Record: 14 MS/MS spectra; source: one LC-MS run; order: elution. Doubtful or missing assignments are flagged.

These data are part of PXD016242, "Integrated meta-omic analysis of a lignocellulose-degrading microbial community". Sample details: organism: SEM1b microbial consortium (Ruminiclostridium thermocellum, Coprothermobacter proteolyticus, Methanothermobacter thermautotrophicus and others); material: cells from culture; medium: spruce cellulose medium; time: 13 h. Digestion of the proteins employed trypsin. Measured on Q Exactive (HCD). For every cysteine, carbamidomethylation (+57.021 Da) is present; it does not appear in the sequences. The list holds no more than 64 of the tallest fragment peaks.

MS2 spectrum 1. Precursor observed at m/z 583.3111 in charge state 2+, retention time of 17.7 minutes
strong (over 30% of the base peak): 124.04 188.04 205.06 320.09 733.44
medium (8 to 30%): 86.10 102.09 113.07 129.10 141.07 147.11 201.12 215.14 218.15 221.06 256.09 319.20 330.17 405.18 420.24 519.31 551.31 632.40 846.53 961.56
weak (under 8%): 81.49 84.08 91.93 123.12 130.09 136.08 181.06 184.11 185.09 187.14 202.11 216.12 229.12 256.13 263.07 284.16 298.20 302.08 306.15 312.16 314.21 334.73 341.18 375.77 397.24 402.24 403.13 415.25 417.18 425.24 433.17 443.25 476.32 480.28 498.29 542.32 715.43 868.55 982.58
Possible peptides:
* GM(ox)DITLVTTAK (confidence 0.75)
Peak assignments: 320.09 = b3, 205.06 = b2, 733.44 = y7, 420.24 = y4, 961.56 = y9, 519.31 = y5, 141.07 = b2-CH4SO, 319.20 = y3, 256.09 = b3-CH4SO, 86.10 = immonium L/I, 632.40 = y6, 551.31 = precursor-CH4SO++, 218.15 = y2, 147.11 = y1, 201.12 = y2-NH3, 846.53 = y8, 129.10 = y1-H2O, 405.18 = a4, 330.17 = internal DIT, 215.14 = internal IT, 312.16 = internal DIT-H2O, 84.08 = immonium K-NH3, 314.21 = internal TLV, 263.07 = internal M(ox)D, 443.25 = internal DITL, 130.09 = y1-NH3, 187.14 = internal IT-CO, 302.08 = b3-H2O, 415.25 = y8-NH3++, 433.17 = b4, 715.43 = y7-H2O, 402.24 = y4-H2O, 229.12 = internal DI

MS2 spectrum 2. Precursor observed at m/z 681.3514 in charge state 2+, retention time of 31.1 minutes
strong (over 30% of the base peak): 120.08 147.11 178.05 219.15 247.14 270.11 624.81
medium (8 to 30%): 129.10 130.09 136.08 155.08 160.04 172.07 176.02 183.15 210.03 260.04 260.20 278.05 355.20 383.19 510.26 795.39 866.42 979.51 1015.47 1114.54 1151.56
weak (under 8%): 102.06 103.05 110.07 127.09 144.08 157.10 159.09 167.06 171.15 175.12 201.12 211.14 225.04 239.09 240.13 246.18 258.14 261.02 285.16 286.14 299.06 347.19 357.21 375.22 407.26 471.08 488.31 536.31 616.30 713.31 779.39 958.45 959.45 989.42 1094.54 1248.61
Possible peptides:
* FVVGYGLDYAEK selected as M+1 (confidence 0.90)
Molecular formula: C65H93N13O19
Peak assignments: 120.08 = immonium F, 219.15 = a2, 247.14 = b2, 147.11 = y1, 136.08 = immonium Y, 129.10 = y1-H2O, 130.09 = y1-NH3, 1015.47 = y9, 1114.54 = y10, 510.26 = y4, 795.39 = y7, 347.19 = y3, 102.06 = immonium E, 959.45 = y8 iso1, 258.14 = y2-H2O, 958.45 = y8, 286.14 = internal GLD, 157.10 = internal VG

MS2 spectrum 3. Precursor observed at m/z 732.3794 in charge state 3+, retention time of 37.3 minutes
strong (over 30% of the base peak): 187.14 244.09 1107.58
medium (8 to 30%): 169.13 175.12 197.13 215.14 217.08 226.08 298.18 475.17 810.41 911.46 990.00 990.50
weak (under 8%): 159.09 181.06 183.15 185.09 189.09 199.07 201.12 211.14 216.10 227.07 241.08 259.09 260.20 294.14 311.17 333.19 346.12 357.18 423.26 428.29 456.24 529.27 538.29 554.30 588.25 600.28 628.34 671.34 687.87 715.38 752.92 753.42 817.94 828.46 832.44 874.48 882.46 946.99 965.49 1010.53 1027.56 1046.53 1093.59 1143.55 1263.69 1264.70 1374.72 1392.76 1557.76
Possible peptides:
* TLSEEEIQ(deam)GIKENALDYIK selected as M+1 (confidence 0.85)
Molecular formula: C96H156N22O36
Peak assignments: 187.14 = a2, 990.50 = y17++, 215.14 = b2, 197.13 = b2-H2O, 475.17 = internal SEEE, 1264.70 = y11 iso1, 346.12 = internal SEE, 1093.59 = y9, 260.20 = y2, 1263.69 = y11, 882.46 = y15++, 423.26 = y3, 753.42 = y13++, 817.94 = y14++, 671.34 = b12-NH3++, 946.99 = y16++, 965.49 = y8, 538.29 = y4, 1392.76 = y12, 1374.72 = y12-H2O, 687.87 = y12-H2O++

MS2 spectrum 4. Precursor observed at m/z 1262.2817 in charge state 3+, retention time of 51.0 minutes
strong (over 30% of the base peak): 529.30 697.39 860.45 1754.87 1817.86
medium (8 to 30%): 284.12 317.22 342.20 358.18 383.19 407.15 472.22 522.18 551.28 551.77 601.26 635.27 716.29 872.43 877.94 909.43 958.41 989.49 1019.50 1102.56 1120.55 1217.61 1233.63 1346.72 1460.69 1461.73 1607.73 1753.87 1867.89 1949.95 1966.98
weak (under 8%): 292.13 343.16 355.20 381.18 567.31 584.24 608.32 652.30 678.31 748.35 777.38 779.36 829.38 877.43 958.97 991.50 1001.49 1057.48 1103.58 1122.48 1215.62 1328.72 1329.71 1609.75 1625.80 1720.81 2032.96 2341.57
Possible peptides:
* EIVKDTADFTLLDYQDVPLM(ox)NEDIEYPAPDAVK selected as M+1 (confidence 0.98)
Molecular formula: C169H259N37O59S
Peak assignments: 697.39 = y7, 1817.86 = y16, 529.30 = y5, 860.45 = y8, 1754.87 = y16-CH4SO iso1, 909.43 = y16++, 1753.87 = y16-CH4SO, 1461.73 = b13, 1102.56 = y10, 1460.69 = y13, 716.29 = internal PLM(ox)NED, 1217.61 = y11, 358.18 = internal PLM(ox), 1966.98 = b17, 407.15 = internal DYQ, 989.49 = y9, 1120.55 = b10, 284.12 = internal APD, 383.19 = internal PDAV, 1233.63 = b11, 472.22 = internal PLM(ox)N, 1346.72 = b12, 522.18 = internal DYQD, 601.26 = internal PLM(ox)NE, 872.43 = b8, 1867.89 = b16, 317.22 = y3, 1949.95 = b17-NH3, 551.28 = internal PAPDAV, 1019.50 = b9, 342.20 = b3, 551.77 = b10-H2O++, 877.94 = y16-CH4SO++ iso1, 1607.73 = y14, 381.18 = internal PAPD, 292.13 = internal YQ, 877.43 = y16-CH4SO++, 1215.62 = b11-H2O, 1001.49 = b9-H2O, 608.32 = b11-H2O++, 958.97 = y17++, 1329.71 = b12-NH3, 991.50 = a9, 1328.72 = b12-H2O, 1720.81 = y15, 343.16 = internal QDV, 567.31 = b5-H2O

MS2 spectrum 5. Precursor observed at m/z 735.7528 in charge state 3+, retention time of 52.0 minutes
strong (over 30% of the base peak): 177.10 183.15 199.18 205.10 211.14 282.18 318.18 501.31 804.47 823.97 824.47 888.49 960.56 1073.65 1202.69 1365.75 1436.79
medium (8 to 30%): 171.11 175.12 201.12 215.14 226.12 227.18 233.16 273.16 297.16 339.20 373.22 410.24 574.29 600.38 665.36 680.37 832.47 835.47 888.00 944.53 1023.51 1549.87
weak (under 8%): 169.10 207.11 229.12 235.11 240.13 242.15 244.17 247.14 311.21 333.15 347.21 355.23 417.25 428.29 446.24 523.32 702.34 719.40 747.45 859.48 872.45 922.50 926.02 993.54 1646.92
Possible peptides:
* GFIIGAPIAYELGAGFVP(ox)IRK (confidence 0.65)
Peak assignments: 318.18 = b3, 177.10 = a2, 960.56 = y9, 205.10 = b2, 824.47 = y15++ iso1, 282.18 = internal API, 823.97 = y15++, 1365.75 = y12, 183.15 = internal PI-CO, 1202.69 = y11, 211.14 = internal PI, 888.49 = y17++ iso1, 199.18 = internal II-CO, 1073.65 = y10, 1436.79 = y13, 888.00 = y17++, 226.12 = internal GAP, 944.53 = y18++, 171.11 = internal IG, 574.29 = internal PIAYE, 339.20 = internal IGAP, 1549.87 = y14, 227.18 = internal II, 859.48 = y16++, 1646.92 = y15, 242.15 = internal IGA, 235.11 = internal AY, 247.14 = internal FV, 355.23 = internal IIGA, 169.10 = internal AP, 333.15 = internal GAGF, 207.11 = internal AY-CO

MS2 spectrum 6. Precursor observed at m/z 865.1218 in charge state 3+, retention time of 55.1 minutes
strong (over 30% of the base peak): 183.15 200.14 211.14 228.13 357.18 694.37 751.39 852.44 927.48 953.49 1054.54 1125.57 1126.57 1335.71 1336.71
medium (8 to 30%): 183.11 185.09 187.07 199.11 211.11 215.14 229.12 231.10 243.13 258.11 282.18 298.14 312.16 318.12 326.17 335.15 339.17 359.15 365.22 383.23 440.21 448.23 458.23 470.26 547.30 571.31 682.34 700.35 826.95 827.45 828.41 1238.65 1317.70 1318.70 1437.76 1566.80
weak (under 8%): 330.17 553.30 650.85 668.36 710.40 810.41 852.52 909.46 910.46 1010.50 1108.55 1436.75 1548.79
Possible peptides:
* NLELTEQVVETPLATTTGFVLCR selected as M+2 (confidence 0.99)
Molecular formula: C113H187N29O38S
Peak assignments: 228.13 = b2, 357.18 = b3, 200.14 = a2, 1054.54 = y9, 751.39 = y6, 852.44 = y7, 1126.57 = y10 iso1, 1336.71 = y12 iso1, 1335.71 = y12, 1125.57 = y10, 953.49 = y8, 183.15 = internal PL-CO, 694.37 = y5, 211.14 = internal PL, 927.48 = b8, 282.18 = internal PLA, 448.23 = y3, 335.15 = y2, 359.15 = internal TEQ, 211.11 = b2-NH3, 339.17 = b3-H2O, 215.14 = internal LT, 682.34 = b6-H2O, 547.30 = y4, 1238.65 = y11, 243.13 = internal LE, 470.26 = b4, 229.12 = internal VE, 1318.70 = y12-H2O iso1, 700.35 = b6, 383.23 = internal TPLA, 1317.70 = y12-H2O, 1437.76 = y13 iso1, 312.16 = internal VET-H2O, 828.41 = b7, 231.10 = internal TE, 571.31 = b5, 318.12 = y2-NH3, 458.23 = internal TEQV, 258.11 = internal EQ, 199.11 = internal TP, 1436.75 = y13, 553.30 = b5-H2O, 330.17 = internal VET, 910.46 = b8-NH3, 909.46 = b8-H2O, 810.41 = b7-H2O, 668.36 = y12++, 1108.55 = y10-NH3

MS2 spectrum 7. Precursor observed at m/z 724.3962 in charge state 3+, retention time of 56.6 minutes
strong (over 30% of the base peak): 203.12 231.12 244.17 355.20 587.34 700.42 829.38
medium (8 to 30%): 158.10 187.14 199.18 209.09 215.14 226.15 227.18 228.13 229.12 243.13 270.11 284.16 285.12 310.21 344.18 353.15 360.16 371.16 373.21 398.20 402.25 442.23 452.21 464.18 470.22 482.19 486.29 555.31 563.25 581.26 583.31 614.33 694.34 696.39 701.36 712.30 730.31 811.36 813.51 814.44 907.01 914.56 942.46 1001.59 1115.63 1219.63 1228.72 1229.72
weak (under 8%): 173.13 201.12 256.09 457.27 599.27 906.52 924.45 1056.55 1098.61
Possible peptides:
* MVEPN(deam)GTVILNSTLITLEPK selected as M+1 (confidence 0.90)
Molecular formula: C96H164N22O32S
Peak assignments: 244.17 = y2, 203.12 = a2, 231.12 = b2, 700.42 = y6, 355.20 = y3-H2O, 587.34 = y5, 829.38 = b8, 583.31 = internal PN(deam)GTVI, 360.16 = b3, 942.46 = b9, 1115.63 = y10, 813.51 = y7, 470.22 = internal PN(deam)GTV, 215.14 = internal TL, 1001.59 = y9, 914.56 = y8, 199.18 = internal IL-CO, 187.14 = internal TL-CO, 811.36 = b8-H2O, 371.16 = internal PN(deam)GT, 227.18 = internal IL, 486.29 = y4, 373.21 = y3, 730.31 = b7, 226.15 = y2-H2O, 243.13 = internal LE, 1229.72 = y11 iso1, 1228.72 = y11, 270.11 = internal PN(deam)G, 228.13 = internal LN, 229.12 = internal VE, 344.18 = internal TLE, 712.30 = b7-H2O, 201.12 = internal TV, 1098.61 = y10-NH3, 457.27 = internal ITLE, 173.13 = internal TV-CO, 924.45 = b9-H2O

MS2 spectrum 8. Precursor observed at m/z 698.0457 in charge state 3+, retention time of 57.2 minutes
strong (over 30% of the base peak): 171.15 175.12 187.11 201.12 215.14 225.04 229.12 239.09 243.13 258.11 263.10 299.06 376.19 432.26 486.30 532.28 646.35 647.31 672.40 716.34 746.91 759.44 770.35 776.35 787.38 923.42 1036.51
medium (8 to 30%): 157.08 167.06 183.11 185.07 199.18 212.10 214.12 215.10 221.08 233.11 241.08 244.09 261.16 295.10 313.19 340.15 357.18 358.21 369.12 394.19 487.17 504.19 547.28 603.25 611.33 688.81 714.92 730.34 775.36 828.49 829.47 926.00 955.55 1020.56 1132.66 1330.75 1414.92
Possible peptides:
* IEQEVVNFLM(ox)LLVDKER selected as M+1 (confidence 0.99)
Molecular formula: C93H155N23O29S
Peak assignments: 215.14 = a2, 243.13 = b2, 759.44 = y6, 175.12 = y1, 432.26 = y3, 646.35 = y5, 746.91 = y12++, 547.28 = y4, 357.18 = internal QEV, 955.55 = y8-CH4SO, 313.19 = internal VVN

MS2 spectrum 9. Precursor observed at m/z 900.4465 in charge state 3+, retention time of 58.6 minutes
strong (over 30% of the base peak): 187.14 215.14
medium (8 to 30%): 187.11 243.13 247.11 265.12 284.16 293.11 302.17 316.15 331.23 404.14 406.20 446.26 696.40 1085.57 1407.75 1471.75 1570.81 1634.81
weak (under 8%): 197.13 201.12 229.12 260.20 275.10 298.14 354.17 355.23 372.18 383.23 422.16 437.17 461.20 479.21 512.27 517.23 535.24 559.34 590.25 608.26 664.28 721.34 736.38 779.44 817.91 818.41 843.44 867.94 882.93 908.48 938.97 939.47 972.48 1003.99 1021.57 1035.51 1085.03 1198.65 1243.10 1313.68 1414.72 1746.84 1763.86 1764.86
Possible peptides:
* TISVEYELEYGTDILEM(ox)HIDAIK selected as M+1 (confidence 0.99)
Molecular formula: C120H188N26O42S
Peak assignments: 187.14 = a2, 215.14 = b2, 284.16 = b3-H2O, 293.11 = internal EY, 1471.75 = y13, 187.11 = internal SV, 302.17 = b3, 1634.81 = y14, 265.12 = internal EY-CO, 1085.57 = y9, 243.13 = internal EL, 316.15 = internal SVE, 446.26 = y4, 1407.75 = y13-CH4SO, 404.14 = internal EYE-H2O, 696.40 = y6, 1570.81 = y14-CH4SO, 406.20 = internal YEL, 331.23 = y3, 422.16 = internal EYE, 383.23 = b4-H2O, 972.48 = y8, 1764.86 = y15 iso1, 939.47 = y16++ iso1, 818.41 = y14++ iso1, 1313.68 = y11, 843.44 = y7, 275.10 = internal EY-H2O, 559.34 = y5, 535.24 = internal EYEL, 1021.57 = y9-CH4SO, 817.91 = y14++, 229.12 = internal VE, 908.48 = y8-CH4SO, 736.38 = y13++, 437.17 = internal YGTD, 779.44 = y7-CH4SO, 372.18 = internal ELE, 201.12 = internal IS, 1198.65 = y10, 938.97 = y16++, 1763.86 = y15, 1414.72 = y12, 512.27 = b5-H2O, 1085.03 = y18++, 479.21 = internal SVEY, 260.20 = y2, 354.17 = internal ELE-H2O, 298.14 = internal SVE-H2O, 197.13 = b2-H2O

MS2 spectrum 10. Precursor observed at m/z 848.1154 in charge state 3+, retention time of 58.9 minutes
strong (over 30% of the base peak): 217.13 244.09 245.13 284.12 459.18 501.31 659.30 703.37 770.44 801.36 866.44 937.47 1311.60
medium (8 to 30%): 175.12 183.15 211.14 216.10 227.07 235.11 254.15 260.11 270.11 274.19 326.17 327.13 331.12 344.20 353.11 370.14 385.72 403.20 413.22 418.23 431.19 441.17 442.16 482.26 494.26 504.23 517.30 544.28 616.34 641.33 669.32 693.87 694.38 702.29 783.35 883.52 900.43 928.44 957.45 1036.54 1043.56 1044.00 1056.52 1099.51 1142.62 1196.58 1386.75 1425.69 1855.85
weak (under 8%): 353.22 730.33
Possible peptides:
* VADADTEVVVGVPFVCLPGVVEAAK selected as M+1 (confidence 0.90)
Molecular formula: C114H185N27O36S
Peak assignments: 770.44 = y8, 801.36 = b8, 1043.56 = y10, 1386.75 = y13, 344.20 = internal VPF, 1142.62 = y11, 694.38 = y13++ iso1, 702.29 = b7, 693.87 = y13++, 900.43 = b9, 883.52 = y9, 1056.52 = b11, 504.23 = internal PFVC, 783.35 = b8-H2O, 385.72 = y8++, 517.30 = y5, 418.23 = y4, 254.15 = internal GVP, 482.26 = internal PGVVE, 353.22 = internal VGVP

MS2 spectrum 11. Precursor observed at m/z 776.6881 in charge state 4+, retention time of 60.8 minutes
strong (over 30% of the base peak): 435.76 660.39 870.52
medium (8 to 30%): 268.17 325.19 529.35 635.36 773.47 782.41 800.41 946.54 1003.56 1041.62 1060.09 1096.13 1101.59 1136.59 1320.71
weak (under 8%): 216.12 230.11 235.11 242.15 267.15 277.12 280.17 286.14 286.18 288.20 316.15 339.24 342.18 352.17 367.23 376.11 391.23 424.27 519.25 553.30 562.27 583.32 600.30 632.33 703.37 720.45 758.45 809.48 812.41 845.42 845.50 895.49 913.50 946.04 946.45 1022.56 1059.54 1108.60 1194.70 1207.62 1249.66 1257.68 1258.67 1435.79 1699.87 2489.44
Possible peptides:
* IATVDATQIALDCIGRPIPNIPIMGALIR selected as M+1 (confidence 0.90)
Molecular formula: C137H236N38O39S2
Peak assignments: 870.52 = y8, 660.39 = y6, 435.76 = y8++, 529.35 = y5, 773.47 = y7, 782.41 = b8-H2O, 800.41 = b8, 268.17 = b3-H2O, 1060.09 = y19++, 946.54 = y17++ iso1, 325.19 = internal IPN, 286.18 = b3, 809.48 = y15++, 1108.60 = b21-NH3++, 242.15 = internal QI, 424.27 = internal IGRP, 1194.70 = y11, 895.49 = b9-H2O, 316.15 = internal TVD, 946.04 = y17++, 913.50 = b9, 286.14 = internal VDA, 583.32 = internal PIMGAL, 367.23 = b4-H2O, 342.18 = internal PIM, 288.20 = y2, 230.11 = internal TQ, 553.30 = b6-H2O

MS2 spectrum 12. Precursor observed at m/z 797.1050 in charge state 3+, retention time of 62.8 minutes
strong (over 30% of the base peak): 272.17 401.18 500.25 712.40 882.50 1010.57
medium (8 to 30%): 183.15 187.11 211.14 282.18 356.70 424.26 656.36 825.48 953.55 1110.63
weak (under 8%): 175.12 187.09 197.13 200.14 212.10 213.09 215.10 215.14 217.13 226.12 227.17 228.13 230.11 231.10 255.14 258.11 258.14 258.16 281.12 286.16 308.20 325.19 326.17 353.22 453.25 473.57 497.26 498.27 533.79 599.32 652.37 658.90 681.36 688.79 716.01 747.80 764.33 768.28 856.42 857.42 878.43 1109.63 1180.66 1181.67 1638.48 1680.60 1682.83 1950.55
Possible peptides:
* DVWVVQEPLAAAVGAGLPITEPR selected as M+1 (confidence 0.99)
Molecular formula: C109H174N28O32
Peak assignments: 712.40 = y6, 1010.57 = y10, 401.18 = b3, 882.50 = y8, 500.25 = b4, 272.17 = y2, 1110.63 = y11 iso1, 183.15 = internal PL-CO, 187.11 = a2, 953.55 = y9, 825.48 = y7, 282.18 = internal PLA, 356.70 = y6++, 211.14 = internal PL, 424.26 = internal PLAAA, 286.16 = internal VW, 215.10 = b2, 1181.67 = y12 iso1, 258.16 = internal VW-CO, 857.42 = b7 iso1, 353.22 = internal PLAA, 1180.66 = y12, 255.14 = y2-NH3, 599.32 = b5, 197.13 = internal IT-H2O, 856.42 = b7, 1109.63 = y11, 175.12 = y1, 215.14 = internal IT, 230.11 = internal QE-CO, 231.10 = internal TE, 258.11 = internal QE, 213.09 = internal TE-H2O, 200.14 = internal VQ-CO, 228.13 = internal VQ

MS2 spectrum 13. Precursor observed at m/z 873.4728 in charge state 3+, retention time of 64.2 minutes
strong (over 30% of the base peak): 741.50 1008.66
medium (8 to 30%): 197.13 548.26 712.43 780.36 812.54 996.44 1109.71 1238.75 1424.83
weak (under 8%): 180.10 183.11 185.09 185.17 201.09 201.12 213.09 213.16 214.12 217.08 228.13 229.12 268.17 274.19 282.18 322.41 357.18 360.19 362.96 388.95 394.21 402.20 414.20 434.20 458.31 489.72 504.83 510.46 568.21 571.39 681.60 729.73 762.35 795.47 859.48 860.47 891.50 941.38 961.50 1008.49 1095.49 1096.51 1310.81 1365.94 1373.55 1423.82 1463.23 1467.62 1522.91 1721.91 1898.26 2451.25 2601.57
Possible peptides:
* IM(ox)GFSEVSEVVGGAETPVAGILLGIR selected as M+1 (confidence 0.90)
Molecular formula: C116H193N29O37S
Peak assignments: 1008.66 = y10, 741.50 = y7, 1109.71 = y11, 812.54 = y8, 996.44 = b9, 1424.83 = y15 iso1, 1238.75 = y12, 197.13 = b2-CH4SO, 780.36 = b7, 571.39 = y5, 1423.82 = y15, 504.83 = y10++, 1522.91 = y16, 1095.49 = b10, 201.12 = internal EV-CO, 214.12 = internal VGG, 762.35 = b7-H2O, 201.09 = internal AE, 458.31 = y4, 217.08 = internal SE, 228.13 = internal VAG, 268.17 = internal PVA, 229.12 = internal EV

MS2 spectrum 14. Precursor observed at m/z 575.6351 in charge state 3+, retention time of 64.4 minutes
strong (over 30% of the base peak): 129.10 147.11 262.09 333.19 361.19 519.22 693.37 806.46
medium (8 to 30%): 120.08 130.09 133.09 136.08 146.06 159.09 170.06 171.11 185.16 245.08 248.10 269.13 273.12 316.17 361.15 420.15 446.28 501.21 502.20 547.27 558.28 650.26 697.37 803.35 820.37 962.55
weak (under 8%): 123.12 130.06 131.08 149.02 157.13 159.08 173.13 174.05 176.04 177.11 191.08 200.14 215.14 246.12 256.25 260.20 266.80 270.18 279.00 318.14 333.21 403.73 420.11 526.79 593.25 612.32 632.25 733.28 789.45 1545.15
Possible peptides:
* SANM(ox)VMLGVIGW(kyn)LWK (confidence 0.85)
Molecular formula: C79H125N19O20S2
Peak assignments: 693.37 = y5, 333.19 = y2, 806.46 = y6, 361.19 = internal IGW(kyn), 147.11 = y1, 519.22 = b5, 262.09 = internal NM(ox), 129.10 = y1-H2O, 420.15 = b4, 248.10 = internal GW(kyn), 962.55 = y8, 446.28 = y3, 159.09 = immonium W, 130.09 = y1-NH3, 361.15 = internal NM(ox)V, 650.26 = b6, 820.37 = b8, 273.12 = b3, 316.17 = y2-NH3, 171.11 = internal LG, 502.20 = b5-NH3, 501.21 = b5-H2O, 547.27 = internal GW(kyn)LW, 131.08 = a2, 403.73 = y6++, 632.25 = b6-H2O, 270.18 = internal LGV, 159.08 = b2